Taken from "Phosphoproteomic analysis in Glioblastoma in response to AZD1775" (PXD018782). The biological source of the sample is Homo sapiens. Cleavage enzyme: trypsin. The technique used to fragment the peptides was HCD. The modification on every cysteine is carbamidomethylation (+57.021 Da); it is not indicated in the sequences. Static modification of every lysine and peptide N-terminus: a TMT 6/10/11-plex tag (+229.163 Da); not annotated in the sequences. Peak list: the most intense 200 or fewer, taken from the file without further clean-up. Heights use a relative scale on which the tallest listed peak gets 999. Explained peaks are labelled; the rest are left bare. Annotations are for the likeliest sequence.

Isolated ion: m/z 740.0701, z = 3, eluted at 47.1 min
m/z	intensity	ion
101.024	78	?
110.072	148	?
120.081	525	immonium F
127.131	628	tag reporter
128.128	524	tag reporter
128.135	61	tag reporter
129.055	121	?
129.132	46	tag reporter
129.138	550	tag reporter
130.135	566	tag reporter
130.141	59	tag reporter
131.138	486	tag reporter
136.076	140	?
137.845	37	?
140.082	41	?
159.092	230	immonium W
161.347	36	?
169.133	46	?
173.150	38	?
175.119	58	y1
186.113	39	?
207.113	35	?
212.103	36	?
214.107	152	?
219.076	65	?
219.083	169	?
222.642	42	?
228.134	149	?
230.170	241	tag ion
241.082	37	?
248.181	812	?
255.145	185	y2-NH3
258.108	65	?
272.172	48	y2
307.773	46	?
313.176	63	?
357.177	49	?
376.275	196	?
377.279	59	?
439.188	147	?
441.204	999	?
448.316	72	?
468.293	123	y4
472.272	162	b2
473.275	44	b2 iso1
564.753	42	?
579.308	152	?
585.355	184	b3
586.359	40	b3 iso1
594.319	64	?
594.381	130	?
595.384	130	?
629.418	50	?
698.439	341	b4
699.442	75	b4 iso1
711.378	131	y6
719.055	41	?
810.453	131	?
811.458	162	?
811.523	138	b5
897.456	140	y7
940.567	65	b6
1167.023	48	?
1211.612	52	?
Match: NQLLLEFSFWNEPVPR (prob. 99%)
Mods: only the fixed ones
Bond coverage: 10 of 15
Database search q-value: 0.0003
Protein's organism: Homo sapiens
Neutral mass: 2217.188 Da